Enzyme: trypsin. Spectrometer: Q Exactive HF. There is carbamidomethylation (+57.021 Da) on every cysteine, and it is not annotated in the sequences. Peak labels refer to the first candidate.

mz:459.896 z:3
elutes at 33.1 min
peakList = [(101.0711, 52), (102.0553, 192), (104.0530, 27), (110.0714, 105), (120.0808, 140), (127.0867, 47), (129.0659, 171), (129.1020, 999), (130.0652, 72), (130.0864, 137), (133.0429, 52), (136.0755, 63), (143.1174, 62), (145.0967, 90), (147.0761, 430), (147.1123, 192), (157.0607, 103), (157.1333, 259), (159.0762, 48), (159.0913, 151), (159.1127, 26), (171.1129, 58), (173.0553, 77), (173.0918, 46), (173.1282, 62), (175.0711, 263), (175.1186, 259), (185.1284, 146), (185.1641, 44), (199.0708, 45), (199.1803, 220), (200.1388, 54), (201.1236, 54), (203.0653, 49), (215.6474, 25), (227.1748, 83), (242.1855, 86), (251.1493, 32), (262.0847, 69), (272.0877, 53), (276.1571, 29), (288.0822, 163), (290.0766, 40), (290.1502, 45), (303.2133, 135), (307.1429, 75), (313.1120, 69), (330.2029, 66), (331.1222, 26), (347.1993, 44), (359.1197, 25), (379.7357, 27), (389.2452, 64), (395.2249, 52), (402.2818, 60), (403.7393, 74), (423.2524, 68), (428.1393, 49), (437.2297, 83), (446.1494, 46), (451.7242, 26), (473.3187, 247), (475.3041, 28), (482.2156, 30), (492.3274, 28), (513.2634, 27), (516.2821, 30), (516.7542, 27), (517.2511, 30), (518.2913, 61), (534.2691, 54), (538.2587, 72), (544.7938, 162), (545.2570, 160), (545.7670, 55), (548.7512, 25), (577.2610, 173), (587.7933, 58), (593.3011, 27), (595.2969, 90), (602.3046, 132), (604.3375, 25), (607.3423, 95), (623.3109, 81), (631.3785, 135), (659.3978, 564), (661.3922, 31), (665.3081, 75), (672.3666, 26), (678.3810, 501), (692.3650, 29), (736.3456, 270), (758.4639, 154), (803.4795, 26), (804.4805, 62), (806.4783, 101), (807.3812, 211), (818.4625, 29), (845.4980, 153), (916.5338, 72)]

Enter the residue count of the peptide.
Residues: 13.

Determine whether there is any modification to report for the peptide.
Nope.

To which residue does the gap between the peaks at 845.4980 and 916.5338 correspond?
The residue matching the gap of 71.0358 is alanine (A), residue mass 71.0371.

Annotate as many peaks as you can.
659.3978 = y5+; 147.0761 = a2+; 175.0711 = b2+; 175.1186 = y1+; 473.3187 = y4+; 288.0822 = int(DGD); 544.7938 = y10++; 758.4639 = y6+; 845.4980 = y7+; 159.0913 = imm(W); 303.2133 = y2+; 602.3046 = y11++; 157.0607 = b2-H2O+; 916.5338 = y8+; 423.2524 = y7++; 330.2029 = y5++; 402.2818 = y3+; 272.0877 = b3-H2O+; 516.2821 = y9++; 593.3011 = y11-H2O++; 379.7357 = y6++; 331.1222 = int(GDAS); 359.1197 = int(DGDA)

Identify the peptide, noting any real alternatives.
SSDGDASVWAVKR
Match confidence: 99%

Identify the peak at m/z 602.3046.
The peak at m/z 602.3046 is the ion y11++, which here means the last 11 residues (DGDASVWAVKR), charge 2+.

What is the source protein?
Short-chain dehydrogenase (A0A7M7IYT6), residues 276 to 288; it is shared, with other genes numbering 3.

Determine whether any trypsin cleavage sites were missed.
Uncut after K12; total 1.